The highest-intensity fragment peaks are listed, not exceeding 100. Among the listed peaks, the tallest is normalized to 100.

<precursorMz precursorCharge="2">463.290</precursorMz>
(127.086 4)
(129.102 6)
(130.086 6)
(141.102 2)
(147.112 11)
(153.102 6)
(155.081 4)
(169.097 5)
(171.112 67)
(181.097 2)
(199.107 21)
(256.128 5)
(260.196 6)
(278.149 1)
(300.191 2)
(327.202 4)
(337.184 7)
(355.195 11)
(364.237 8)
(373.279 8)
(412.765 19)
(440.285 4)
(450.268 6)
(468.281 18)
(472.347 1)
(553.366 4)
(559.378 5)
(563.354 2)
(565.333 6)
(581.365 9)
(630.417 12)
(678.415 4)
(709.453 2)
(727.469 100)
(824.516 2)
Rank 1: TPPASVLLK
Confidence: secure
Other contenders: none
PTMs: none
Chemical formula: C43H76N10O12
Theoretical neutral mass: 924.5644 Da
Cleavages seen: 8 of 8
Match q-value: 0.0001
Source protein: Large ribosomal subunit protein uL11 (rplK, Q9KV34)
Location: 73-81
Organism: Vibrio cholerae
Residues whose order the peaks leave open: none
Marked peaks: y(1) = 147.112; y(2) = 260.196; y(3) = 373.279; y(4) = 472.347; y(5) = 559.378; y(6) = 630.417; y(7) = 727.469; y(7)++ = 364.237; y(8) = 824.516; y(8)++ = 412.765; b(2) = 199.107; y(1)-H2O = 129.102; y(1)-NH3 = 130.086; y(7)-H2O = 709.453; b(2)-H2O = 181.097; b(3)-H2O = 278.149; a(2) = 171.112; int. PA-CO = 141.102; int. PA = 169.097; int. PAS = 256.128; int. SVL = 300.191; int. PASV = 355.195; int. PASVL = 468.281; int. PPASVL = 565.333; int. PASVLL = 581.365

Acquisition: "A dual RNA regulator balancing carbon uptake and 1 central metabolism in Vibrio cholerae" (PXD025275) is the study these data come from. The biological material was derived from Vibrio cholerae O1 biovar El Tor str. N16961. The sample: material: cell lysate immunoprecipitate; genotype: wild type with empty vector control; treatment: anti-FLAG pull-down; medium: LB; time: mid-log phase. The protease here was trypsin. Acquisition details: instrument Q Exactive Plus, fragmentation HCD.